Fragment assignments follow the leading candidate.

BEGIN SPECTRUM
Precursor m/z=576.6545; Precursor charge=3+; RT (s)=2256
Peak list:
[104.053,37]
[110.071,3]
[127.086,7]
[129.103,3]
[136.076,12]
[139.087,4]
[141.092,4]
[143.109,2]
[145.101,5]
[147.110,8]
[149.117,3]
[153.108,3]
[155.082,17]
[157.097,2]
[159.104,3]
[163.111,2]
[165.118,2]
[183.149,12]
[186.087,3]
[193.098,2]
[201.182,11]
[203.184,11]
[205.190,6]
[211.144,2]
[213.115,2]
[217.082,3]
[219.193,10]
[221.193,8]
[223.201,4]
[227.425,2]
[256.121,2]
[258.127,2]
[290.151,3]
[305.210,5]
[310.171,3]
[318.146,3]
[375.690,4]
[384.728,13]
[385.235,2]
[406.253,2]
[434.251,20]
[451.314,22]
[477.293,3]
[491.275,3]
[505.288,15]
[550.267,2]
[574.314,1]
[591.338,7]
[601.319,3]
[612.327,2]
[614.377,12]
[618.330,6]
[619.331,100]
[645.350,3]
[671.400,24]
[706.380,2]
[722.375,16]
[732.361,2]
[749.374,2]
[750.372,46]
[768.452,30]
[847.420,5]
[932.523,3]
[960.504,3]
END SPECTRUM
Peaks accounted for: 451.314 -> y1 +K[iTRAQ8plex], 614.377 -> y2 +Y, 671.400 -> y3 +G, 768.452 -> y4 +P, 384.728 -> y4++, 434.251 -> b1 +[iTRAQ8plex]-E, 505.288 -> b2 +A, 619.331 -> b3 +N, 750.372 -> b4 +M, 847.420 -> b5 +P, 960.504 -> b6 +L, 601.319 -> b3-H2O, 732.361 -> b4-H2O, 406.253 -> a1, 477.293 -> a2, 591.338 -> a3, 722.375 -> a4, 127.086 -> int(PG-CO), 155.082 -> int(PG), 183.149 -> int(PL-CO), 186.087 -> int(AN), 211.144 -> int(PL), 104.053 -> Imm-M, 136.076 -> Imm-Y, 305.210 -> tag ion
Peptide: [iTRAQ8plex]-EANMPLPGYK[iTRAQ8plex] (99%)
Molecular formula: C64[13C]14H126N18[15N]2O21S
Calculated monoisotopic mass: 1726.9538 Da
Mass error: -7.0 ppm
Matched intensity: 75%
Organism: Capra hircus

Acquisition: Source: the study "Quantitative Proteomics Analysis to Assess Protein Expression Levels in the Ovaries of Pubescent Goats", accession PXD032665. Derived from Capra hircus. Sample conditions: strain: Anhui white goat; material: ovary; itraq mix: prepubertal and pubertal ovaries. Digested with trypsin. Mass spectrometer: Q Exactive HF.